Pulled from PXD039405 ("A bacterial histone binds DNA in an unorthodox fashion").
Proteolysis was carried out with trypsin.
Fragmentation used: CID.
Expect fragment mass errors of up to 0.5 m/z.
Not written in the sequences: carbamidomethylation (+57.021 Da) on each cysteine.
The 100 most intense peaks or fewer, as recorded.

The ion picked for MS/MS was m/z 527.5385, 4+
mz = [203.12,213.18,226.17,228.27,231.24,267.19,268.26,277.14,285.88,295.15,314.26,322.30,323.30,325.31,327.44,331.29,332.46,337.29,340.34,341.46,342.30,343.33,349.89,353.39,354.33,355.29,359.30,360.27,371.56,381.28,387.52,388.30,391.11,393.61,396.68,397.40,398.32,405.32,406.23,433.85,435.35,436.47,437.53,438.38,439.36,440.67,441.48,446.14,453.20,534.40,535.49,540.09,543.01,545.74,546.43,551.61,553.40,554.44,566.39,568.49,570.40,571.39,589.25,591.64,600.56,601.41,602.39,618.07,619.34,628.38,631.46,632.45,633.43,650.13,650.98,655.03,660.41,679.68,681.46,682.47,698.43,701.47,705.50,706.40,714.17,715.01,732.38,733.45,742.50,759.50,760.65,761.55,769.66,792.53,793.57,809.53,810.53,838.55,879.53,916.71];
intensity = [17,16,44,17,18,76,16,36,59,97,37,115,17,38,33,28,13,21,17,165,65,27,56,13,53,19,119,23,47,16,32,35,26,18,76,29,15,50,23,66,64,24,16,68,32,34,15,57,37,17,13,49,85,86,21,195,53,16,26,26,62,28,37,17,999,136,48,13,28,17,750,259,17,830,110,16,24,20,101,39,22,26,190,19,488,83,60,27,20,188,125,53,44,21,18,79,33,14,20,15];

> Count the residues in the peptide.
18 residues.

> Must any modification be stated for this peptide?
Modifications to report: none.

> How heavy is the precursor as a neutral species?
The expression (m/z − 1.00728) × 4 evaluates to 2106.125 Da.

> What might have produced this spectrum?
KVDLPQQVDFVHVQAVER
Confidence in the match: almost certain

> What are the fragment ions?
- 341.46: b6^2+
- 543.01: y9^2+
- 551.61: y14^3+
- 553.40: b5
- 554.44: b5 isotope
- 600.56: y10^2+
- 650.13: y11^2+
- 681.46: b6
- 682.47: b6 isotope
- 701.47: y6
- 714.17: y12^2+
- 809.53: b7
- 810.53: b7 isotope

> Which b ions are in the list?
b5, b6 and b7.

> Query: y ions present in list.
y6, y9, y10, y11, y12 and y14.